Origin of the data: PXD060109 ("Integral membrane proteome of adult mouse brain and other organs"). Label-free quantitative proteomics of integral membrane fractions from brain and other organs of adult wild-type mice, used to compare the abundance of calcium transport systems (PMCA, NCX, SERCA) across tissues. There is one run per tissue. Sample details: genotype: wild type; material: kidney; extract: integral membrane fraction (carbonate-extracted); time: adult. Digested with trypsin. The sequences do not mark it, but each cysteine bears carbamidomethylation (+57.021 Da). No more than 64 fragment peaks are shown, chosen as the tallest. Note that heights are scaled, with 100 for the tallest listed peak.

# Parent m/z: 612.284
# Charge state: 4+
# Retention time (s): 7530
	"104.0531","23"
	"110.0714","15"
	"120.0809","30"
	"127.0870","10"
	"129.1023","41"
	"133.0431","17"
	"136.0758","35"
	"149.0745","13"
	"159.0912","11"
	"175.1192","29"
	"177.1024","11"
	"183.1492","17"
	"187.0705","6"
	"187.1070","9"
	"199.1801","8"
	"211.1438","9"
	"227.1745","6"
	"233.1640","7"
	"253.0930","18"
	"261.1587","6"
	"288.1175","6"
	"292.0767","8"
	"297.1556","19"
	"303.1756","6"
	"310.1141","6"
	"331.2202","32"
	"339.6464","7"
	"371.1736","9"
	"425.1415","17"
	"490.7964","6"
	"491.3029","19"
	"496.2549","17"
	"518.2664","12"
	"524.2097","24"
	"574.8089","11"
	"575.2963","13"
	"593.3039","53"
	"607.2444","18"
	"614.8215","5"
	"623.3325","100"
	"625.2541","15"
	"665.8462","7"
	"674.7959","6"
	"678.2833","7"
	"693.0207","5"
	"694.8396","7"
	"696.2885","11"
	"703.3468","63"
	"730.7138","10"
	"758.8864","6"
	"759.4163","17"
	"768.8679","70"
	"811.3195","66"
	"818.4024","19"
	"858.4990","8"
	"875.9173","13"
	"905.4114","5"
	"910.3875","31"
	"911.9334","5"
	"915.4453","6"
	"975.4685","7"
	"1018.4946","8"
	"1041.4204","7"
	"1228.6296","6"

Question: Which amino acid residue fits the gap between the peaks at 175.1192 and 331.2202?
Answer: Peak-to-peak difference 156.1010; matches arginine (R), residue mass 156.1011.

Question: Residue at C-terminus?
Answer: Arginine (R)

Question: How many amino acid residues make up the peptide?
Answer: 21 residues long.

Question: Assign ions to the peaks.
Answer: 175.12 = y1 +R, 331.22 = y2 +R, 518.27 = y8^2, 574.81 = y9^2 +I, 623.33 = y10^2 +P, 703.35 = y11^2 +C, 768.87 = y12^2 +M, 818.40 = y13^2 +V, 875.92 = y14^2 +D, 253.09 = b2 +DH, 310.11 = b3 +G, 425.14 = b4 +D, 524.21 = b5 +V, 625.25 = b6 +T, 696.29 = b7 +A, 811.32 = b8 +D, 910.39 = b9 +V, 1041.42 = b10 +M, 905.41 = y7-17, 1018.49 = y8-17, 1228.63 = y10-17, 614.82 = y10-17^2, 694.84 = y11-17^2, 607.24 = b6-18, 678.28 = b7-18, 339.65 = b7-18^2, 183.15 = internal-PI-28, 187.07 = internal-AD, 199.18 = internal-IL-28, 211.14 = internal-PI, 227.17 = internal-IL, 288.12 = internal-TAD, 292.08 = internal-MC, 371.17 = internal-CPI, 104.05 = immonium M, 110.07 = immonium H, 120.08 = immonium F, 133.04 = immonium C(cam)

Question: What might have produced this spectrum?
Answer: DHGDVTADVMCPILEFEADRR
Chance of being right: 0.99

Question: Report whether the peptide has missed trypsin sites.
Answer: 1 found, after R20.

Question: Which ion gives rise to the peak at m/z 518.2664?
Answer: Peak m/z 518.2664 -> y8^2: the last 8 residues (LEFEADRR), charge 2+.

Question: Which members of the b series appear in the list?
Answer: b2, b3, b4, b5, b6, b7, b8, b9 and b10.